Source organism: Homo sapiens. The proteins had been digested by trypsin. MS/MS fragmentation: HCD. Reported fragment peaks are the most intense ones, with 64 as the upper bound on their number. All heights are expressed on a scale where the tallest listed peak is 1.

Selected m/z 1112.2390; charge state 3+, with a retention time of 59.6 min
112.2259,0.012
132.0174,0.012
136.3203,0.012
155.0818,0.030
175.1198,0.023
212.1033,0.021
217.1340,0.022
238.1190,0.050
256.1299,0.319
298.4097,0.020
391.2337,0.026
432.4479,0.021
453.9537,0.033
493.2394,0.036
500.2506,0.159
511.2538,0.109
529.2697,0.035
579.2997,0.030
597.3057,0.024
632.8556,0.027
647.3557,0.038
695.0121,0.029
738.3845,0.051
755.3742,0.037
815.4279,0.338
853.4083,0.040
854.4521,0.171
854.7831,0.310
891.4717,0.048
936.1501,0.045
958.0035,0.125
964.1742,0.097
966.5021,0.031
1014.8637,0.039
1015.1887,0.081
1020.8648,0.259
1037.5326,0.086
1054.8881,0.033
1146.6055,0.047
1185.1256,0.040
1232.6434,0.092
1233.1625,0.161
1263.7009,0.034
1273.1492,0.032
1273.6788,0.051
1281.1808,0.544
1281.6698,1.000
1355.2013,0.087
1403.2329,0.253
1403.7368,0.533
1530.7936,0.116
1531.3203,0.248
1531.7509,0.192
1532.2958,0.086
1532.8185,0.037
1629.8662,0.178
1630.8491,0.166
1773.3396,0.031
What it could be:
1. SSVPGTPFPPPVQQPSTPGPDLLALEEEYKR selected as M+1, 0.85
2. something else, 0.15
Modifications: none
Theoretical neutral mass: 3332.6929 Da
Share of listed intensity explained: 52%
Organism: Homo sapiens
Measured neutral mass: 3333.695 Da (M+1 peak)
Order not fixed by the main ion series: S1-V3, P4-T6, P7-F8, P10-Q14, P15-T17, P20-D21, E26-K30
Explained peaks:
- y23++, 1281.1808
- y25++ isotope, 1403.7368
- y14++, 815.4279
- b3-H2O+, 256.1299
- y28+++, 1020.8648
- y25++, 1403.2329
- y14+, 1629.8662
- int. PGTPF, 500.2506
- y17++, 958.0035
- y28++, 1530.7936
- b6-H2O+, 511.2538
- y22++, 1232.6434
- y8+, 1037.5326
- y12++, 738.3845
- b13-H2O+, 1273.6788
- y6+, 853.4083
- int. PPPVQQ, 647.3557
- b8-H2O+, 755.3742
- y13+, 1532.8185
- b6+, 529.2697
- y10+, 1263.7009
- y7+, 966.5021
- int. PPPV, 391.2337
- int. PGTPFP, 597.3057
- y1+, 175.1198